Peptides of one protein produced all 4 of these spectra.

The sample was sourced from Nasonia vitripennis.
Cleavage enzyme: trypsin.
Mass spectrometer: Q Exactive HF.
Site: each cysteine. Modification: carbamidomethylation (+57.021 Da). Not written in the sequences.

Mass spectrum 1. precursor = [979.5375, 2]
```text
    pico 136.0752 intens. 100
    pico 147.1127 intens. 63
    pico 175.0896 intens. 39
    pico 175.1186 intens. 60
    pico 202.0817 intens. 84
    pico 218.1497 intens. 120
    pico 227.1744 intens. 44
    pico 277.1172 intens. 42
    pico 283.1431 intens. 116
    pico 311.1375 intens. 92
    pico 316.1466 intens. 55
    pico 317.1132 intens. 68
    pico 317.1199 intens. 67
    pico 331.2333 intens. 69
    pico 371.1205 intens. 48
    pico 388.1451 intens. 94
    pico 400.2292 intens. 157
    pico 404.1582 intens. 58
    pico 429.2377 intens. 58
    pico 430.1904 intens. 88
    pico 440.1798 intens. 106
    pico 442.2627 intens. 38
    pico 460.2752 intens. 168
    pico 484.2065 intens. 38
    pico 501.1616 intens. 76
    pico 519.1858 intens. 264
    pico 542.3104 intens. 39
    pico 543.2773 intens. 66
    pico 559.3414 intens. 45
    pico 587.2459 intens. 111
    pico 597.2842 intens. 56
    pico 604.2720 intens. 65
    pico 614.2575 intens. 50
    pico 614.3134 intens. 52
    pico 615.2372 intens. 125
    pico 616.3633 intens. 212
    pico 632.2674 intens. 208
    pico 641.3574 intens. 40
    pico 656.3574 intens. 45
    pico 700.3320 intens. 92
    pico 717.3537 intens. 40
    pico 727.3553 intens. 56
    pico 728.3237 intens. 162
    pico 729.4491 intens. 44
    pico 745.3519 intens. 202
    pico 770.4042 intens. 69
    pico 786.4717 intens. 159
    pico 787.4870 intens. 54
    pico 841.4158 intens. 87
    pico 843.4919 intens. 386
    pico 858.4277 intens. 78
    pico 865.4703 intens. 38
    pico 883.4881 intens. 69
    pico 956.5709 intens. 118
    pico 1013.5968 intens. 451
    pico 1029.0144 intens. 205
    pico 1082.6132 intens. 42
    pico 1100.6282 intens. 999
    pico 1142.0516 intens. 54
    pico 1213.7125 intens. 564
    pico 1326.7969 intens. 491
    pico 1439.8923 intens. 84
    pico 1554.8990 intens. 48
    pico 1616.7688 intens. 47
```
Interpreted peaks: y12+ 1100.6282, y13+ 1213.7125, y14+ 1326.7969, y11+ 1013.5968, y9+ 843.4919, b5+ 519.1858, y6+ 616.3633, b6+ 632.2674, b7+ 745.3519, y4+ 460.2752, b7-NH3+ 728.3237, y8+ 786.4717, b6-NH3+ 615.2372, y2+ 218.1497, y10+ 956.5709, internal ANSD 388.1451, internal NSDI 430.1904, b8-NH3+ 841.4158, internal NS 202.0817, y15+ 1439.8923, y3+ 331.2333, a6+ 604.2720, y1+ 147.1127, b4+ 404.1582, b6-H2O+ 614.2575, y16+ 1554.8990, y5+ 559.3414, y7+ 729.4491, internal IL 227.1744, y12-H2O+ 1082.6132, a7+ 717.3537, a2+ 175.0896, y4-H2O+ 442.2627
Top hit: MANSDILISGLGGLGVEIAK [very high]

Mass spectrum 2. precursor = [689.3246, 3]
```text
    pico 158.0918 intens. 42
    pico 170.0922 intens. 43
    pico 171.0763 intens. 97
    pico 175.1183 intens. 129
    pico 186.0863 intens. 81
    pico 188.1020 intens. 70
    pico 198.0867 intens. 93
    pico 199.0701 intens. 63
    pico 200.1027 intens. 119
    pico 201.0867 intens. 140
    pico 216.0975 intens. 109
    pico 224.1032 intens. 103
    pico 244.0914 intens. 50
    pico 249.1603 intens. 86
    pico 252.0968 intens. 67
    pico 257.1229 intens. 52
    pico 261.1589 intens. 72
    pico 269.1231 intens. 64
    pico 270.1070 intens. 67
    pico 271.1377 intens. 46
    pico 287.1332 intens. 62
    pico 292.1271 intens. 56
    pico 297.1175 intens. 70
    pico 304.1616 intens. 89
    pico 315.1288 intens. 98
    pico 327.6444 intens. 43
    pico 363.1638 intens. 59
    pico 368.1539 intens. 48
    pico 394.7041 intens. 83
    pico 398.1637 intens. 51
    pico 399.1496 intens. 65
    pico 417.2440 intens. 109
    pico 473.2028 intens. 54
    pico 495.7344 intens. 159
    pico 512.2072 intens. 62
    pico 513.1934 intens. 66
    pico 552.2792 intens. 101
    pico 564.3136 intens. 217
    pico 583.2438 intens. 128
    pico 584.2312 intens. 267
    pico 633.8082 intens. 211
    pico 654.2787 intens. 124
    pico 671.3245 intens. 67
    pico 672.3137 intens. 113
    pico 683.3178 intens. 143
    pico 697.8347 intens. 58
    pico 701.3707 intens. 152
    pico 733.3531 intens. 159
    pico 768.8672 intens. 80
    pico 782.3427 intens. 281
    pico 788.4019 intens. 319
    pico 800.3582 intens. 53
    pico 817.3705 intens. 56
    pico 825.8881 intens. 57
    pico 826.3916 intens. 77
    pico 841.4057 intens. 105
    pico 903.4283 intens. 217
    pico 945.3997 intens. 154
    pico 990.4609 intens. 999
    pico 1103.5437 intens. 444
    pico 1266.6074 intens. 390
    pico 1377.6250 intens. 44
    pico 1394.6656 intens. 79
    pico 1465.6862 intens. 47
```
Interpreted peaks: y8+ 990.4609, y9+ 1103.5437, y10+ 1266.6074, y6+ 788.4019, b8-H2O+ 782.3427, b6-NH3+ 584.2312, y4+ 564.3136, y7+ 903.4283, y10++ 633.8082, y8++ 495.7344, y12++ 733.3531, b9-H2O+ 945.3997, y5+ 701.3707, prec-H2O+++ 683.3178, internal AE 201.0867, y1+ 175.1183, b6-H2O+ 583.2438, b7-H2O+ 654.2787, internal AQ 200.1027, y3+ 417.2440, b2+ 216.0975, y9++ 552.2792, internal AEN 315.1288, b2-H2O+ 198.0867, y2+ 304.1616, y6++ 394.7041, internal NA 186.0863, y13++ 768.8672, y11+ 1394.6656, y14++ isotope 826.3916, internal FI 261.1589, a2+ 188.1020, internal AEN-H2O 297.1175, b3-NH3+ 270.1070, b5-NH3+ 513.1934, b4-NH3+ 399.1496, b3-H2O+ 269.1231, b2-NH3+ 199.0701, b3+ 287.1332, b5-H2O+ 512.2072, internal AQY 363.1638, y11++ 697.8347, y14++ 825.8881, internal QY 292.1271, b8+ 800.3582, internal NAA 257.1229, b4-H2O+ 398.1637, internal EN 244.0914, y12+ 1465.6862, internal AAQ 271.1377, y11-NH3+ 1377.6250, y1-NH3+ 158.0918
Top hit: QSAENAAQYISDSHFIER [very high]

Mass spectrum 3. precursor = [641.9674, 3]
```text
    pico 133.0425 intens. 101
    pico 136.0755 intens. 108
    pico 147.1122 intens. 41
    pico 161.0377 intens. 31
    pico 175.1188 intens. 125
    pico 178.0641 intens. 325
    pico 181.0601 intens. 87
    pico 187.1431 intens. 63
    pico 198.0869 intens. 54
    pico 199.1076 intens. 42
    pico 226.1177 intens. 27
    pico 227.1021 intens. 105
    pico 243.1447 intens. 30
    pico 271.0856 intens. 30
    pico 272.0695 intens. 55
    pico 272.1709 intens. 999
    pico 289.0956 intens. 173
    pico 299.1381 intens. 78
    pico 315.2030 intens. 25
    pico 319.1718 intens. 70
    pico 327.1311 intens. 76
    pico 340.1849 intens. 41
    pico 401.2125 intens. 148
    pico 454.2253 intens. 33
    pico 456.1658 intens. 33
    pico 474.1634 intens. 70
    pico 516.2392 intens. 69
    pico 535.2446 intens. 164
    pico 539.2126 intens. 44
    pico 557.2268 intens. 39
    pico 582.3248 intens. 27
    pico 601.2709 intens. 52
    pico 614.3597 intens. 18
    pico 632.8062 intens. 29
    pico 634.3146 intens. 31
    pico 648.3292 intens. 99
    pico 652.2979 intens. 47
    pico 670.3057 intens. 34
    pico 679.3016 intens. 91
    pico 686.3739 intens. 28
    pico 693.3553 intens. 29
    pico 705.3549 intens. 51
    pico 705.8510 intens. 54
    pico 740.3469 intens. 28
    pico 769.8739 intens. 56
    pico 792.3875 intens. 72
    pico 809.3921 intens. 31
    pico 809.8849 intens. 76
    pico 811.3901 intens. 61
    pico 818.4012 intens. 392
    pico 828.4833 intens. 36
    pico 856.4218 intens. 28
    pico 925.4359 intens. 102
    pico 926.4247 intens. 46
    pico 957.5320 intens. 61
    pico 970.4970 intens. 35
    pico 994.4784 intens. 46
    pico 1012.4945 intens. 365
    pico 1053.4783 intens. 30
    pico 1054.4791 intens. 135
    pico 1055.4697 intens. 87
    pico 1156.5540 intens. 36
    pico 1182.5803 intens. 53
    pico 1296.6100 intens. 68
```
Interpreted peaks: y14++ 818.4012, b2+ 289.0956, y5+ 535.2446, y9+ 1054.4791, y1+ 175.1188, imm(Y) 136.0755, y8+ 925.4359, a1+ 133.0425, y6+ 648.3292, y14-NH3++ 809.8849, y3+ 319.1718, y11+ 1296.6100, y7+ 811.3901, y13++ 769.8739, b2-NH3+ 272.0695, y12++ isotope 705.8510, y10+ 1182.5803, y12++ 705.3549, internal PEI 340.1849, internal PEIN 454.2253, y14-H2O++ 809.3921, b2-H2O+ 271.0856, internal PEINK 582.3248
Top hit: CQPEINKENYLSEGSR [very high]

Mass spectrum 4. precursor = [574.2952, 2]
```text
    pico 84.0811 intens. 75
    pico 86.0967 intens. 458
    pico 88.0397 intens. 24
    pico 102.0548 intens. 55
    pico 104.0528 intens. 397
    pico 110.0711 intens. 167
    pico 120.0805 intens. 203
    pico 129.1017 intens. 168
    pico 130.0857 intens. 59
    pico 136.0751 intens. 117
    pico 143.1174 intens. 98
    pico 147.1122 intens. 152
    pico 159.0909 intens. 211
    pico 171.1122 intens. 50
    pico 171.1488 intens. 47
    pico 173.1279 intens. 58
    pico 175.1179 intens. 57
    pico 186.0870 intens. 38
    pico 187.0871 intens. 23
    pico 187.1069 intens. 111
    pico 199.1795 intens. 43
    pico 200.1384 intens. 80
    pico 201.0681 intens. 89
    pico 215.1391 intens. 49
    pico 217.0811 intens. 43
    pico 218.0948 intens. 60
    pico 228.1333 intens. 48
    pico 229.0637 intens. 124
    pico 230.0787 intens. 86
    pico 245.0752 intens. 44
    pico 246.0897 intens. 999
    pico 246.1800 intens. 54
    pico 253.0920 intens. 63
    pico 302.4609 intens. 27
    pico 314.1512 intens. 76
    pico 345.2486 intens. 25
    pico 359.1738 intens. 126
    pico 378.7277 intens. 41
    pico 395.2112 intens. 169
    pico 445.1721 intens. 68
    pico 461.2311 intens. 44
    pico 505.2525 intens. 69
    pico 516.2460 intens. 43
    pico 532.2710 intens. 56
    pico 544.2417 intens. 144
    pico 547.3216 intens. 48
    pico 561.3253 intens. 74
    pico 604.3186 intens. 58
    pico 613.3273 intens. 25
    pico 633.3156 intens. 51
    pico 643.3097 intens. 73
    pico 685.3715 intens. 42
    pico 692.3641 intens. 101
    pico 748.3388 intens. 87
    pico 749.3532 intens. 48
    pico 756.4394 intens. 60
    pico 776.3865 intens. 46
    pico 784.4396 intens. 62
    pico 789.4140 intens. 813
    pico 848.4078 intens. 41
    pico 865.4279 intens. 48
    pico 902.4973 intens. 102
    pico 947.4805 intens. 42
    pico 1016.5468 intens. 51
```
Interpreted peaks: b2+ 246.0897, y7+ 789.4140, imm(L/I) 86.0967, imm(M) 104.0528, y7++ 395.2112, y1-H2O+ 129.1017, y1+ 147.1122, internal PMSEV 544.2417, b3+ 359.1738, b2-NH3+ 229.0637, y8+ 902.4973, y6+ 692.3641, internal NL-CO 200.1384, imm(K-NH3) 84.0811, y5+ 561.3253, internal PMSEVV 643.3097, internal PMSE 445.1721, a2+ 218.0948, y1-NH3+ 130.0857, imm(E) 102.0548, y2+ 246.1800, y9+ 1016.5468, internal NL 228.1333, internal SE 217.0811, y3+ 345.2486
Top hit: MNLPMSEVVK [very high]

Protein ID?
E1 ubiquitin-activating enzyme (A0A7M7T829).

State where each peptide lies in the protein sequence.
MANSDILISGLGGLGVEIAK (70-89), CQPEINKENYLSEGSR (432-447), QSAENAAQYISDSHFIER (654-671), MNLPMSEVVK (1003-1012).

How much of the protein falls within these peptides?
That is 64 of 1050 residues, so 6%.